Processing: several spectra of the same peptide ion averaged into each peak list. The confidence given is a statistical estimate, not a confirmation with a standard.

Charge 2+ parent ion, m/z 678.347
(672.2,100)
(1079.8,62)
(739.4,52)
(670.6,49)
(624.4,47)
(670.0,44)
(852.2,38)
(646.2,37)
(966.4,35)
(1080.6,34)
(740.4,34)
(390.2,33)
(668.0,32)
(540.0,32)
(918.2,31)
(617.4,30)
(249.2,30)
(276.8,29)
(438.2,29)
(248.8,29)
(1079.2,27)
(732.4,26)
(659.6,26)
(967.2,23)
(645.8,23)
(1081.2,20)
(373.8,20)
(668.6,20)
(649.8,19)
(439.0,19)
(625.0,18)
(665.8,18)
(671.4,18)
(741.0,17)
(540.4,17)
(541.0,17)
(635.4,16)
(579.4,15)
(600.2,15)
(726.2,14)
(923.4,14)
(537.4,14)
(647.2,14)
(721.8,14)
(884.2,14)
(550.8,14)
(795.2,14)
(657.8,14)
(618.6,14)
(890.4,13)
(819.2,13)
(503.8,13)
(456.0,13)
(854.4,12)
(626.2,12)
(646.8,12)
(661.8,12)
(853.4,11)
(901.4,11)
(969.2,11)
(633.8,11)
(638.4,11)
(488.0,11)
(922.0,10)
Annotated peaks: 438.2 (y4), 537.4 (y5), 624.4 (y6), 739.4 (y7), 852.2 (y8), 966.4 (y9), 1079.8 (y10), 540.4 (y10 2+), 390.2 (b3), 617.4 (b5), 732.4 (b6), 600.2 (b5-NH3), 901.4 (b8-NH3), 249.2 (a2), 618.6 (b5 isotope)
Suggested sequence: YILNLDSVSGM[Oxidation]K
P(correct): 0.99
Intensity explained: 30%
Bonds covered: 7 of 11
Residues whose order the peaks leave open: Y1-I2, S9-K12

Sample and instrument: The sample was taken from Danio rerio. The data were collected using CID fragmentation. Expect fragment mass errors of up to 0.5 m/z.